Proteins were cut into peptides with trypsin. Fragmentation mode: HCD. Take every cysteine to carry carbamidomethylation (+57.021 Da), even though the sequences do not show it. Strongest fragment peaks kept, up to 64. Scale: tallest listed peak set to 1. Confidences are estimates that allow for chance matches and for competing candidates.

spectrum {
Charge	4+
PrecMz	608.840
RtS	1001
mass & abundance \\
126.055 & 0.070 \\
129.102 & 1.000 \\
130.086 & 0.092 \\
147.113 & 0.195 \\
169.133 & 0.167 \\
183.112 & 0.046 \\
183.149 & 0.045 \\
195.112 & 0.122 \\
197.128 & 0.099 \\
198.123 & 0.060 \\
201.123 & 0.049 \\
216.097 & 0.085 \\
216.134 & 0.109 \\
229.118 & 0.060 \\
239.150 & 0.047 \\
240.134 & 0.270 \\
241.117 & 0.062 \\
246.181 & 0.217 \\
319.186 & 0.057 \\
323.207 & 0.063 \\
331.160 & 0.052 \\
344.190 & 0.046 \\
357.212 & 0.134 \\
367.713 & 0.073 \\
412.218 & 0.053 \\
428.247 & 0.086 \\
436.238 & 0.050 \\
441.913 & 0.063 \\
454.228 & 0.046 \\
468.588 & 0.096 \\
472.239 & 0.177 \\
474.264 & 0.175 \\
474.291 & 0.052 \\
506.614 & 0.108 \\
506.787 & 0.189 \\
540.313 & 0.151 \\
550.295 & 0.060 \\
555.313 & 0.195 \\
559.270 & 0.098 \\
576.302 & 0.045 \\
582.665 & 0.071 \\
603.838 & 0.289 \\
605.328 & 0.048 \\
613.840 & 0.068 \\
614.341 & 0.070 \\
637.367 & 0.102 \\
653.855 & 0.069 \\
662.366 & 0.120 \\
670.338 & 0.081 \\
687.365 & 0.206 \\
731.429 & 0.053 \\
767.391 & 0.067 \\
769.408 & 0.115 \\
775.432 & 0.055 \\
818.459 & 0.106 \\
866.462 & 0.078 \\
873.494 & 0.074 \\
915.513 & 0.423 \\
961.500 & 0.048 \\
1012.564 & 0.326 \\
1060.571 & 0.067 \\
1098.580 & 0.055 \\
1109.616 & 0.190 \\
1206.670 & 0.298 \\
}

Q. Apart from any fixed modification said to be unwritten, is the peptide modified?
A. No, nothing to report.

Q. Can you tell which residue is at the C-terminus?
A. Residue: lysine (K).

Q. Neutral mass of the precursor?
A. That works out to 2431.331 Da: (m/z − 1.00728) × 4.

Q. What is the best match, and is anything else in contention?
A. KEVDSKPVSQKPPPPSEKVEVK (very strong, 99%)

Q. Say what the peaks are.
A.
| m/z | ion |
|---|---|
| 147.113 | y1 |
| 246.181 | y2 |
| 474.291 | y4 |
| 731.429 | y6 |
| 818.459 | y7 |
| 915.513 | y8 |
| 1012.564 | y9 |
| 506.787 | y9^2+ |
| 1109.616 | y10 |
| 555.313 | y10^2+ |
| 1206.670 | y11 |
| 603.838 | y11^2+ |
| 775.432 | y14^2+ |
| 873.494 | y16^2+ |
| 582.665 | y16^3+ |
| 357.212 | b3 |
| 472.239 | b4 |
| 559.270 | b5 |
| 687.365 | b6 |
| 344.190 | b6^2+ |
| 1098.580 | b10 |
| 613.840 | b11^2+ |
| 662.366 | b12^2+ |
| 441.913 | b12^3+ |
| 474.264 | b13^3+ |
| 506.614 | b14^3+ |
| 129.102 | y1-18 |
| 130.086 | y1-17 |
| 240.134 | b2-18 |
| 241.117 | b2-17 |
| 454.228 | b4-18 |
| 670.338 | b6-17 |
| 767.391 | b7-17 |
| 866.462 | b8-17 |
| 605.328 | b11-17^2+ |
| 653.855 | b12-17^2+ |
| 169.133 | internal PV-28 |
| 195.112 | internal PP |
| 197.128 | internal PV |
| 198.123 | internal SK-18 |
| 201.123 | internal EV-28 |
| 216.097 | internal SQ |
| 216.134 | internal SK |
| 229.118 | internal EV |
| 323.207 | internal KPP |
| 331.160 | internal DSK |
| 412.218 | internal PVSQ |
| 540.313 | internal PVSQK |
| 637.367 | internal PVSQKP |
| 614.341 | b11^2+ isotope |

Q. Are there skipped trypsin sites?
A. 2, namely after K1 and K18.